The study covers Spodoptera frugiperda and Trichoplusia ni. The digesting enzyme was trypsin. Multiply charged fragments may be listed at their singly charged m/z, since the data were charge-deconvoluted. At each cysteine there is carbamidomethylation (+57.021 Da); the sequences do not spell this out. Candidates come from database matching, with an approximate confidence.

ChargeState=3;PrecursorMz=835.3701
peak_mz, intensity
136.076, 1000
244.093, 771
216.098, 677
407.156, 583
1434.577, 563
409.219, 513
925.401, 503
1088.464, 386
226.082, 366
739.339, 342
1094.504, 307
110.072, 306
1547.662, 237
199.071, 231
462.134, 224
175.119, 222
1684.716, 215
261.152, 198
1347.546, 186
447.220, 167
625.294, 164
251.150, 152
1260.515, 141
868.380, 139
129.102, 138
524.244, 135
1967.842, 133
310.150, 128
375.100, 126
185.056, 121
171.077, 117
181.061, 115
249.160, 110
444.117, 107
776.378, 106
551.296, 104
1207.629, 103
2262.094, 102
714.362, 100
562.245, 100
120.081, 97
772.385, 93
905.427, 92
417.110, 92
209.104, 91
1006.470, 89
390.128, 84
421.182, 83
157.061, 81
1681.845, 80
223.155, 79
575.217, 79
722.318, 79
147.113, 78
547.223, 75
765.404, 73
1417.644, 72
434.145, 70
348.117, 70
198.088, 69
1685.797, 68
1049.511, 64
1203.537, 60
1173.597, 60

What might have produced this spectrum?
NEYLQTAHLSSGDYGENTDFSR 0.99

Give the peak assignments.
136.076 imm Y | 244.093 b2 | 216.098 a2 | 407.156 b3 | 1434.577 y13 | 409.219 y3 | 925.401 y8 | 1088.464 y9 | 226.082 b2-H2O | 739.339 y6 | 110.072 imm H | 1547.662 y14 | 175.119 y1 | 1684.716 y15 | 1347.546 y12 | 625.294 y5 | 251.150 internal HL | 1260.515 y11 | 868.380 y7 | 524.244 y4 | 1967.842 y18-NH3 | 310.150 internal TAH | 120.081 imm F | 209.104 internal AH | 390.128 b3-NH3 | 223.155 internal HL-CO | 722.318 y6-NH3

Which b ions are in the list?
b2 and b3.

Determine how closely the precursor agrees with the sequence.
Calc. m/z 835.3702, error -0.1 ppm.

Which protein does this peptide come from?
Protein transport protein sec16 (LOC113494061, A0A7E5VI51, Trichoplusia ni), residues 575 to 596.

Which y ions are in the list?
y1, y3, y4, y5, y6, y7, y8, y9, y11, y12, y13, y14 and y15.